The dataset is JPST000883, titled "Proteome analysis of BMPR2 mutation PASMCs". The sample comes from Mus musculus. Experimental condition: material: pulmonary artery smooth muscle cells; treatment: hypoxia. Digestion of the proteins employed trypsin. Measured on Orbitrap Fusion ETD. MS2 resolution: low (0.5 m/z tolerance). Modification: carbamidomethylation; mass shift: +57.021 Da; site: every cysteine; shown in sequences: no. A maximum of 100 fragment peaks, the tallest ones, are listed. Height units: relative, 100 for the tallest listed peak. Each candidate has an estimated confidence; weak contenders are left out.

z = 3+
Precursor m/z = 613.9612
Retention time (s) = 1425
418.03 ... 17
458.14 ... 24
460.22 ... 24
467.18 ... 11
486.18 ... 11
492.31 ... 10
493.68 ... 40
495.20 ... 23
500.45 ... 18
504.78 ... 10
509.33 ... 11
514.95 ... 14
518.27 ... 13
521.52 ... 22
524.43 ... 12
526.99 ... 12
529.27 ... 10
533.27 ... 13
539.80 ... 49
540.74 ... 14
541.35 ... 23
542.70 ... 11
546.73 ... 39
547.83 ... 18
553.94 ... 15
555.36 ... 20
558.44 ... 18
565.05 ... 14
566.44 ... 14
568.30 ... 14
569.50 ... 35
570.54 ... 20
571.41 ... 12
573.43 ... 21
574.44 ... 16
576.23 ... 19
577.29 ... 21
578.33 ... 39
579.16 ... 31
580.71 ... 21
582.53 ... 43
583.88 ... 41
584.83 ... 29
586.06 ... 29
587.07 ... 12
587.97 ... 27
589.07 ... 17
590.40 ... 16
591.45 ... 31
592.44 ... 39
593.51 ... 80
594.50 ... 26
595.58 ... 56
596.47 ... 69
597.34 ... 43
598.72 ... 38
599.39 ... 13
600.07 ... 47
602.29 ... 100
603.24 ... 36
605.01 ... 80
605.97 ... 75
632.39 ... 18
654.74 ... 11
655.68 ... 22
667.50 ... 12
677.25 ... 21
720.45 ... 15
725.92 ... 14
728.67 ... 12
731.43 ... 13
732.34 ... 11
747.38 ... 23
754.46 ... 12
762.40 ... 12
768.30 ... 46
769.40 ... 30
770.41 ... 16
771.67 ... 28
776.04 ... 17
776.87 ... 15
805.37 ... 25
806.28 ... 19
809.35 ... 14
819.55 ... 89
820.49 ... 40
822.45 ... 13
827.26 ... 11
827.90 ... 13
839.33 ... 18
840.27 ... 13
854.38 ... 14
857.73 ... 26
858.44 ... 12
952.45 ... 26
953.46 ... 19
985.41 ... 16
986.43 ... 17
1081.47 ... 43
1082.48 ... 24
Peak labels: 518.27 b9^2 | 546.73 b10^2 or y15^3 | 565.05 b5 | 578.33 y5 | 582.53 b11^2 | 587.97 y11^2 | 677.25 y6 | 776.04 y14^2 | 805.37 y8 | 819.55 y15^2
Proposed sequence: TTSCDTKLQGAVCGVSR
How sure: probable
Modifications: only the fixed ones
Molecular formula: C72H126N24O28S2
Monoisotopic mass: 1838.8615 Da
Precursor mass error: +0.2 ppm
Explained intensity: 13%
Source protein: C-type mannose receptor 2 (Mrc2, Q64449)
Order not shown by the fragments: C4-D5, K7-Q9, G10-A11, C13-R17